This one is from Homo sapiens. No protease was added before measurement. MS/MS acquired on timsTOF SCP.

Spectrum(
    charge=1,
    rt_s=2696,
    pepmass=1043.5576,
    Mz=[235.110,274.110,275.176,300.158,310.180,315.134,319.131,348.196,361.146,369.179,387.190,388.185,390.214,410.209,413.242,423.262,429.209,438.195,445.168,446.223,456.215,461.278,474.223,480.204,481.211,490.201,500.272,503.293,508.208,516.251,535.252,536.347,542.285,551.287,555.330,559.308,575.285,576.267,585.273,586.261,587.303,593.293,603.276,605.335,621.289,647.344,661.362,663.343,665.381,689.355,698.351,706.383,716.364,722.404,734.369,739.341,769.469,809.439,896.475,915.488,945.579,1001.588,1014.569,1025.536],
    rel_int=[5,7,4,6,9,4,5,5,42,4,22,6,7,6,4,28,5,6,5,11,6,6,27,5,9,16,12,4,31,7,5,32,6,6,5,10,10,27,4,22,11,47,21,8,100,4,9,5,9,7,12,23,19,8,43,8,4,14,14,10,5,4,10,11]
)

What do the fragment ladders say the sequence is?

The precursor appears at m/z 1043.5576 with charge 1+; its neutral mass is 1042.550 Da.

y ladder from the C-terminus, baseline water + proton = 19.018:
y2 310.180: +291.162 = maybe K + Y; order not shown
y3 423.262: +113.082 = L/I
y4 536.347: +113.085 = L/I
y5 665.381: +129.034 = E
y6 722.404: +57.023 = G
y7 809.439: +87.035 = S
y8 896.475: +87.036 = S
Mass difference, last y ion to MH+: 147.08 = F

b series, read from the N-terminus, beginning at a proton (1.007):
b2 235.110: +234.103 = maybe A + Y, or F + S, or H + P; order not shown
b? 508.208: +273.098 = maybe S + W; order not shown
b? 621.289: +113.081 = L/I
b? 734.369: +113.080 = L/I
From: last b ion; to: whole peptide (MH+ - H2O); difference: 291.18 = maybe K + Y; order not shown

Reading, N- to C-terminus: FSSGELL[291.162 Da] (unresolved stretches are given as masses). L stands for leucine or isoleucine, which have the same mass.

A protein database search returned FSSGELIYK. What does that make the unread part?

YK accounts for the 291.162 gap (calc. 291.158).
Calculated mass 1042.534 Da; observed 1042.550 Da.

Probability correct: 0.99
Fragment ions:
- 621.289: b6
- 593.293: a6
- 734.369: b7
- 361.146: b4-H2O
- 536.347: y4
- 508.208: b5
- 423.262: y3
- 706.383: a7
- 387.190: internal SGEL
- 603.276: b6-H2O
- 716.364: b7-H2O
- 490.201: b5-H2O
- 896.475: y8
- 809.439: y7
- 1025.536: p-H2O
- 665.381: y5
- 310.180: y2
- 722.404: y6
- 300.158: internal GEL
- 235.110: b2
- 480.204: a5
- 413.242: internal GELI